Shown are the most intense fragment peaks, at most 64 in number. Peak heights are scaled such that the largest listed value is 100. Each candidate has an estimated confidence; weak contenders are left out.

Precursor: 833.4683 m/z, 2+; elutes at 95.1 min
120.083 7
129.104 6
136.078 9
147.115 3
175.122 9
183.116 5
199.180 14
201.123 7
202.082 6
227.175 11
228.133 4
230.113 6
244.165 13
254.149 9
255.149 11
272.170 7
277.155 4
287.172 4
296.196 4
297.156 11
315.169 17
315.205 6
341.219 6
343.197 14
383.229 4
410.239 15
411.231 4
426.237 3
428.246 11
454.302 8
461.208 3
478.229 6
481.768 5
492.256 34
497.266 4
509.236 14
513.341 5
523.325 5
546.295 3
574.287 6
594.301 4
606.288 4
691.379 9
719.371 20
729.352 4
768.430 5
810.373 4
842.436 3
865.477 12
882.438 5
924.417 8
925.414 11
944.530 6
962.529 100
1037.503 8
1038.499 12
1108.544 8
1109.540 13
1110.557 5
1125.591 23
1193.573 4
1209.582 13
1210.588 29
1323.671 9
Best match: LINSLYPPGQEPIPK
Confidence: near certain, 99%
Monoisotopic mass: 1664.9138 Da
Bond coverage: 10 of 14
Interpreted peaks: 136.078 [Y immonium] | 147.115 [y1] | 199.180 [a2] | 227.175 [b2] | 244.165 [y2] | 341.219 [b3] | 410.239 [b4-H2O] | 428.246 [b4] | 454.302 [y4] | 478.229 [NSLY internal] | 481.768 [y9++] | 509.236 [PPGQE internal] | 523.325 [b5-H2O] | 606.288 [PPGQEP internal] | 768.430 [y7] | 865.477 [y8] | 962.529 [y9] | 1125.591 [y10]

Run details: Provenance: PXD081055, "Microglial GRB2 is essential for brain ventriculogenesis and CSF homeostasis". Source species: Mus musculus. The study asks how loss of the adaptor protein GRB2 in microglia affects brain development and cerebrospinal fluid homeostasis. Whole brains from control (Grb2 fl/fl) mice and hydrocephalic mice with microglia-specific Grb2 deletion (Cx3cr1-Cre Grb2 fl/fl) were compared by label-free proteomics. Sample conditions: material: whole brain; genotype: wild type (Grb2 fl/fl control). Proteins were proteolysed with trypsin. Instrument: Q Exactive Plus (fragmentation by HCD).